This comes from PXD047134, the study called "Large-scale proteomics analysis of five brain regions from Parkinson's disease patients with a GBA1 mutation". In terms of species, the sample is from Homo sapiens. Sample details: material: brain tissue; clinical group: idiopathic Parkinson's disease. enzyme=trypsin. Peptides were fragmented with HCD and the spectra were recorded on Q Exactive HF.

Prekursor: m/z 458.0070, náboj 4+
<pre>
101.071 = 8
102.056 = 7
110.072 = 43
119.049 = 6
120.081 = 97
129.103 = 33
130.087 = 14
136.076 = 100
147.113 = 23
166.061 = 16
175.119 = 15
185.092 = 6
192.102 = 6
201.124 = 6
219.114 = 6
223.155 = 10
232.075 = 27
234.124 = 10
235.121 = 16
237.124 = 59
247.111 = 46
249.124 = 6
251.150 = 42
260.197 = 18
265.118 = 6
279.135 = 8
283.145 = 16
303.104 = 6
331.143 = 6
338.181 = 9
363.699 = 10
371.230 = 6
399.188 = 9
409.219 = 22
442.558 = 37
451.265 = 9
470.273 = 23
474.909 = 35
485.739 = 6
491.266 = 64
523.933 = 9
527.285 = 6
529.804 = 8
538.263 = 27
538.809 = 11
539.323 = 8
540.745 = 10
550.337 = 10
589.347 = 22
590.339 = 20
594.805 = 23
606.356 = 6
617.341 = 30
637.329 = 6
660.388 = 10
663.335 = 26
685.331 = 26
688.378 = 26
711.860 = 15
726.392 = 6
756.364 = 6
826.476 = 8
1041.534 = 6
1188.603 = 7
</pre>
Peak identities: 147.113 (y1+), 260.197 (y2+), 491.266 (y4+), 590.339 (y5+), 251.150 (b2+), 338.181 (b3+), 451.265 (b4+), 550.337 (b5+), 538.809 (b10++), 523.933 (b14+++), 129.103 (y1-H2O+), 130.087 (y1-NH3+), 371.230 (y3-NH3+), 529.804 (b10-H2O++), 223.155 (a2+), 331.143 (VCQ internal), 399.188 (PSVD internal), 101.071 (imm(Q)), 110.072 (imm(H)), 136.076 (imm(Y))
ID: LHSLVKPSVDYVCQLK (99%)
PTMs: none | Chemical formula: C83H137N21O23S | Monoisotopic mass: 1827.9917 Da | Backbone bonds with an ion: 9 of 15 | Protein: Glutathione S-transferase LANCL1 (LANCL1, O43813) | Residues: 240-255 | Neutral mass: 1827.999 Da | Order taken from the database: L1-H2, K6-D10, C13-Q14